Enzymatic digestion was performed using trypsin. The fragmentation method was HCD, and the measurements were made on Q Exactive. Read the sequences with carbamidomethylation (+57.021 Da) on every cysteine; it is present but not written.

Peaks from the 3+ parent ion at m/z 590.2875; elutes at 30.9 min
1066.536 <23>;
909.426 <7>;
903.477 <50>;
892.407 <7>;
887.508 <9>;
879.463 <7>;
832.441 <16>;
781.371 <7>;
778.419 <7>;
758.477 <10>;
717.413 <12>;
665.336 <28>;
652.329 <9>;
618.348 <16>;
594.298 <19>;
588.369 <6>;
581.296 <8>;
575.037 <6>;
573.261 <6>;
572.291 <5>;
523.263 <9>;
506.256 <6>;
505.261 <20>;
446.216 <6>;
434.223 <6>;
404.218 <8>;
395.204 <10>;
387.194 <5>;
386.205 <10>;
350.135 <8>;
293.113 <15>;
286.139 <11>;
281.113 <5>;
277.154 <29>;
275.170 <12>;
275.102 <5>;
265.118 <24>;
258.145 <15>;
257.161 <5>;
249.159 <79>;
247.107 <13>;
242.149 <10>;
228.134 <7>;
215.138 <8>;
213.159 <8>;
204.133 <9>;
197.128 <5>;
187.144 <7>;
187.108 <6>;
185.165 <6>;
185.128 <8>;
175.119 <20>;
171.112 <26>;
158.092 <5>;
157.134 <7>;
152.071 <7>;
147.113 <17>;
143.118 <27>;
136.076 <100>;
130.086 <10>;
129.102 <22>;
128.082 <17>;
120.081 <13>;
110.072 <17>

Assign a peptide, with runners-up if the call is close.
1) AVAVDM[Oxidation]ESATIAAQGYR - 0.99

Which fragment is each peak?
imm Y 136.076
a2 143.118
y1-NH3 158.092
b2 171.112
y1 175.119
b3 242.149
internal AVD 286.139
y3 395.204
y4 523.263
y5 594.298
y6 665.336
y7 778.419
y8 879.463

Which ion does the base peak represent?
m/z: 136.076 | Ion: imm Y | Description: the immonium ion of tyrosine

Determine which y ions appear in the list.
y1, y3, y4, y5, y6, y7 and y8.